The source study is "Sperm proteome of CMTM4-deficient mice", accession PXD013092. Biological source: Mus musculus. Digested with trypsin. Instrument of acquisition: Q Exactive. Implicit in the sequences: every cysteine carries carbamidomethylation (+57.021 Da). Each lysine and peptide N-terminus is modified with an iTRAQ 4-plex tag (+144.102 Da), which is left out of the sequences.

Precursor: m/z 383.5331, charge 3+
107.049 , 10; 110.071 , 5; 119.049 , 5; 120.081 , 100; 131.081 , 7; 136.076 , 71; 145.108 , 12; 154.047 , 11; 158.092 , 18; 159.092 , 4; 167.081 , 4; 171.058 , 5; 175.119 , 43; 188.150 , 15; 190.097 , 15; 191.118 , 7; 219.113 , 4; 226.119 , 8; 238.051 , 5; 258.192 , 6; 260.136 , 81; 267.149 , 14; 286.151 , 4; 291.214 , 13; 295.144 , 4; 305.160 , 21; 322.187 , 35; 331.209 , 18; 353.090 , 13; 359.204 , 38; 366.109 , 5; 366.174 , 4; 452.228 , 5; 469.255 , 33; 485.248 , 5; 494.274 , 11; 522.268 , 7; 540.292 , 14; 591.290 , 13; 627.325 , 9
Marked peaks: [(175.119, "y1+"), (322.187, "y2+"), (469.255, "y3+"), (540.292, "y4+"), (627.325, "y5+"), (260.136, "b1+"), (359.204, "b2+"), (522.268, "b3+"), (158.092, "y1-NH3+"), (305.160, "y2-NH3+"), (452.228, "y3-NH3+"), (591.290, "b4-H2O+"), (331.209, "a2+"), (494.274, "a3+"), (191.118, "int AF-CO"), (219.113, "int AF"), (267.149, "int FF-CO"), (295.144, "int FF"), (120.081, "immonium F"), (136.076, "immonium Y"), (145.108, "intact tag")]
Leading candidate: DVYSAFFR
Certainty: very strong
Mods: only the fixed ones; Elemental formula: C52[13C]3H77N12[15N]O14; Calculated mass: 1147.5784 Da; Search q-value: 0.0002; Protein: EF-hand calcium-binding domain-containing protein 6 (Efcab6, Q6P1E8); Location: 767-774; Taxon: Mus musculus; Order not shown by the fragments: none